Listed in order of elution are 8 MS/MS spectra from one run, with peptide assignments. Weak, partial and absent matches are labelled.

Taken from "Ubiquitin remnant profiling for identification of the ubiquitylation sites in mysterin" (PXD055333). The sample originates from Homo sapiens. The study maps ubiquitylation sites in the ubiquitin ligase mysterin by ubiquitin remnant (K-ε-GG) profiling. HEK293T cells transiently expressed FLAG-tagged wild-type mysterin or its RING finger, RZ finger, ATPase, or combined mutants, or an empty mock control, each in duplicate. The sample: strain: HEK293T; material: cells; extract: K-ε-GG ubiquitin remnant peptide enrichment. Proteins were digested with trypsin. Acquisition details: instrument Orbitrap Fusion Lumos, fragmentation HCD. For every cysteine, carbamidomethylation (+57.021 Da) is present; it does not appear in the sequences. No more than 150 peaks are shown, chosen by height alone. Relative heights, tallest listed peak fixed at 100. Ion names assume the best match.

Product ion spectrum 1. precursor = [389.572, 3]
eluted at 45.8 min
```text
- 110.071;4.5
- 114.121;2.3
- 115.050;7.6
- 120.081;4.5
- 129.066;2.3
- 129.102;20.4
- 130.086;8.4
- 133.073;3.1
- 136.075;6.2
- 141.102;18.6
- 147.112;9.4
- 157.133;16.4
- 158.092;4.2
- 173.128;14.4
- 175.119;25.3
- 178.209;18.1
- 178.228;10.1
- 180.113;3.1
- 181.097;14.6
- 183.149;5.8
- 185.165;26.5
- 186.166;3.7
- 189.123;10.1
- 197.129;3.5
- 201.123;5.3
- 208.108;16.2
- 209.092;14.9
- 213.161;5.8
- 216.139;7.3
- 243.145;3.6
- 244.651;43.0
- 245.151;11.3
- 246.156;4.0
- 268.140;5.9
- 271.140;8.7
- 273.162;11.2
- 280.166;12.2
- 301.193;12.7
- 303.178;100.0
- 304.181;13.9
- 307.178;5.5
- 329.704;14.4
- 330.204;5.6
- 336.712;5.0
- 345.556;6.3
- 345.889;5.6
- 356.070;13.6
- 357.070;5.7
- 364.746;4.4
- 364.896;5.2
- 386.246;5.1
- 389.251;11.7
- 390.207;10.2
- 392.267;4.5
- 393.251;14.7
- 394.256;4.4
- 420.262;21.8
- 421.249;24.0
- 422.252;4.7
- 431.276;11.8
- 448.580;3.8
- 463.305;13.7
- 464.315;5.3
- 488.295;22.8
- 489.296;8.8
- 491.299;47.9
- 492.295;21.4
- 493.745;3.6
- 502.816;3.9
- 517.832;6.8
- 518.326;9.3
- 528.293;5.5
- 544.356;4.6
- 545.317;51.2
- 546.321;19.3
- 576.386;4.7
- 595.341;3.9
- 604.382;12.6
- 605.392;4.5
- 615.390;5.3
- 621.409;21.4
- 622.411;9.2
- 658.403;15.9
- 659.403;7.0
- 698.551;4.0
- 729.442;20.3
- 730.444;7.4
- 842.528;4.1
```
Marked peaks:
ion	m/z
y1	175.119
y3	303.178
y4	545.317
y4²⁺	273.162
y5	658.403
y5²⁺	329.704
y6	729.442
y7	842.528
y1-NH3	158.092
y4-NH3	528.293
b2-H2O	208.108
b2-NH3	209.092
b3-H2O	307.178
b4-H2O	420.262
b4-NH3	421.249
b5-H2O	491.299
b6-H2O	604.382
int(GA)	129.066
int(VL-CO)	185.165
int(PV)	197.129
int(VL)	213.161
int(VL-CO)+i	186.166
y3+i	304.181
y5²⁺+i	330.204
b4-NH3+i	422.252
y4+i	546.321
y5+i	659.403
y6+i	730.444
Candidates, best first: {"QPVLAIK(gg)GAR": 0.99}

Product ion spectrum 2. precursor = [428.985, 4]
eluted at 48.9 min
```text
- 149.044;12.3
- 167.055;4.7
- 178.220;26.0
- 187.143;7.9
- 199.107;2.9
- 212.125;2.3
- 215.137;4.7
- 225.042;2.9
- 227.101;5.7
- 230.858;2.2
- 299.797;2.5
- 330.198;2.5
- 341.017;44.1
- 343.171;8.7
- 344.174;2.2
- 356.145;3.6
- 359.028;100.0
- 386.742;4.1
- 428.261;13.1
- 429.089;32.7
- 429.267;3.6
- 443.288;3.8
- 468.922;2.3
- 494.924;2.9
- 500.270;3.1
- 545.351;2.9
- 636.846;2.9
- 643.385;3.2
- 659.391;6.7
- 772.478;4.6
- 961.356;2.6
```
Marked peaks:
ion	m/z
y3	545.351
y4	659.391
y4²⁺	330.198
y5	772.478
y5²⁺	386.742
y6²⁺	443.288
y9²⁺	636.846
y11³⁺	500.270
b2	215.137
a2	187.143
Candidates, best first: {"LTPEEEEILNK(gg)KR": 0.50, "LTPEEEEILNKK(gg)R": 0.45}
These differ only in where the modification sits.

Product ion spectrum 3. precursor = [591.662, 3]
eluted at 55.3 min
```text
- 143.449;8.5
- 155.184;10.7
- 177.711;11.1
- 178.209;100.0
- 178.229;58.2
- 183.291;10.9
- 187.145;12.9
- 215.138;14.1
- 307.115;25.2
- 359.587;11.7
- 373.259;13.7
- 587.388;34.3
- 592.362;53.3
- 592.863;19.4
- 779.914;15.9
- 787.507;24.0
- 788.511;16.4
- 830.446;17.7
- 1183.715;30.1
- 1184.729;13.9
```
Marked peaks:
ion	m/z
y3	373.259
y5	587.388
y7	787.507
y10	1183.715
y14²⁺	779.914
y15²⁺	830.446
b2	215.138
a2	187.145
y7+i	788.511
Candidates, best first: {"ITGCASPGK(gg)TVTIVVR": 0.90}

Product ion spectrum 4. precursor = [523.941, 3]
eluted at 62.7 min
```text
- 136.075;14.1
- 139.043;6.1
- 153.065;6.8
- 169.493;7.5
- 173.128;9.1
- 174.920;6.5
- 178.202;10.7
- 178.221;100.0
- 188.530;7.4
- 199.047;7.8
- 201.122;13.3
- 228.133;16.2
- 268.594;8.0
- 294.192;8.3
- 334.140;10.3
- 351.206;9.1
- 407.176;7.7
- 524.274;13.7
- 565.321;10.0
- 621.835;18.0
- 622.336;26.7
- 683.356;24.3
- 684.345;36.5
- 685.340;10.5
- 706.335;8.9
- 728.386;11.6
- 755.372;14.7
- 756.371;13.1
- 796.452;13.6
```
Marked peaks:
ion	m/z
y3	351.206
y6	684.345
y7	755.372
Y immonium	136.075
y7+i	756.371
Candidates, best first: {"LPK(gg)YAQAGFEGFK": 0.90}

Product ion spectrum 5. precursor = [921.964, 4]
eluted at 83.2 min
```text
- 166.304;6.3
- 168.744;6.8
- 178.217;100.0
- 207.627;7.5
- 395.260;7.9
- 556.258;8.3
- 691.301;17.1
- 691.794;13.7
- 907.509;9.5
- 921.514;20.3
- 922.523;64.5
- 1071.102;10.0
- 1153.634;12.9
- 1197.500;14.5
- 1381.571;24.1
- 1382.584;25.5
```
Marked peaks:
ion	m/z
y10	1197.500
y12	1381.571
y12²⁺	691.301
b18²⁺	1071.102
y12+i	1382.584
Candidates, best first: {"K(gg)TSEVDLAKPLVKFIQQTYPSGGEEQAQYCR": 0.30, "KTSEVDLAKPLVK(gg)FIQQTYPSGGEEQAQYCR": 0.15, "KTSEVDLAK(gg)PLVKFIQQTYPSGGEEQAQYCR": 0.15}
These differ only in where the modification sits.

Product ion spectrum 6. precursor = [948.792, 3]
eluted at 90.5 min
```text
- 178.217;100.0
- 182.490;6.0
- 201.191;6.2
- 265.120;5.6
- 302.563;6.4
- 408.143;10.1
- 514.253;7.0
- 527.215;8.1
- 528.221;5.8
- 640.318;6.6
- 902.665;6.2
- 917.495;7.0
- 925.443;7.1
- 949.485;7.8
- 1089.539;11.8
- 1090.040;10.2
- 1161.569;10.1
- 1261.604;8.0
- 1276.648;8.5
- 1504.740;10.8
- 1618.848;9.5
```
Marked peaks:
ion	m/z
y9	917.495
y11	1161.569
y13	1504.740
y22²⁺	1276.648
b3	408.143
a2	265.120
Candidates, best first: {"YEDFLSCAQLLTK(gg)DEGEGTLELAK": 0.60}

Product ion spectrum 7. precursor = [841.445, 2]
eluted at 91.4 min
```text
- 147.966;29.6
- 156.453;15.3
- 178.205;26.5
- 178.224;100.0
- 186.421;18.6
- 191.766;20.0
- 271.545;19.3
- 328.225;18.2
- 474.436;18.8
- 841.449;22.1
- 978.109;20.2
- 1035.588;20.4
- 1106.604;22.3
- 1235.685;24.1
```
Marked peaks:
ion	m/z
y8	1035.588
y9	1106.604
y10	1235.685
prec²⁺	841.449
Candidates, best first: {"GLFEEAAK(gg)LYDLAK": 0.50, "GLFEEAAKLYDLAK(gg)": 0.10}
These differ only in where the modification sits.

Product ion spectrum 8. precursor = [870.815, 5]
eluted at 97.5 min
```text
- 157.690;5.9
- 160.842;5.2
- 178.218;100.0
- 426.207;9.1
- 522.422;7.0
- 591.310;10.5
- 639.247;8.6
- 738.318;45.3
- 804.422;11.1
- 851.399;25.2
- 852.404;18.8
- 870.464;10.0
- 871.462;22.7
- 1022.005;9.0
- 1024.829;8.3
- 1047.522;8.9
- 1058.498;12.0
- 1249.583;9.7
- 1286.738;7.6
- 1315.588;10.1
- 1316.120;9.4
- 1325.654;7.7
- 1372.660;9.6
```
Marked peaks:
ion	m/z
y5	591.310
y7	804.422
y20²⁺	1249.583
b7	639.247
b8	738.318
b9	851.399
b9²⁺	426.207
b29³⁺	1058.498
b9+i	852.404
Candidates, best first: {"NHSEGGGVIVNNTESILMSYDHVELTFNDMK(gg)NVPEAFK": 0.60}